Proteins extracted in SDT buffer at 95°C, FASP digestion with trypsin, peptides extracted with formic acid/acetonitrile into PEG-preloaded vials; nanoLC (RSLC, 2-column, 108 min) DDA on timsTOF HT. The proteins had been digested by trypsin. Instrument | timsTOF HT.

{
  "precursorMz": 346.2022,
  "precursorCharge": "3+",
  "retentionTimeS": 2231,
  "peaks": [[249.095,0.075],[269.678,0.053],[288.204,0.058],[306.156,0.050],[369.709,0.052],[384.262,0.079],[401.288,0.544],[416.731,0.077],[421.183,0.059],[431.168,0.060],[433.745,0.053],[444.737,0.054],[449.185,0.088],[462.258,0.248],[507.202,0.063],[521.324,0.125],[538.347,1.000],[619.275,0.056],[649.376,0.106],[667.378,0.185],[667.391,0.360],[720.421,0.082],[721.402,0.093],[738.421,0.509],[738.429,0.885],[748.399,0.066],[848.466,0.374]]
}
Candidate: LGQAEHLIR
Chance of being right: 99%
Elemental formula: C45H77N15O13
Calculated mass: 1035.5825 Da
Mass error: +2.2 ppm
Matched intensity: 68%
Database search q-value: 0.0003
Residues whose order the peaks leave open: I8-R9
Ion assignments: 269.678 = y4++, 288.204 = y2, 384.262 = y3-NH3, 401.288 = y3, 433.745 = y7++, 462.258 = y8++, 521.324 = y4-NH3, 538.347 = y4, 649.376 = y5-H2O, 667.391 = y5, 720.421 = y6-H2O, 721.402 = y6-NH3, 738.429 = y6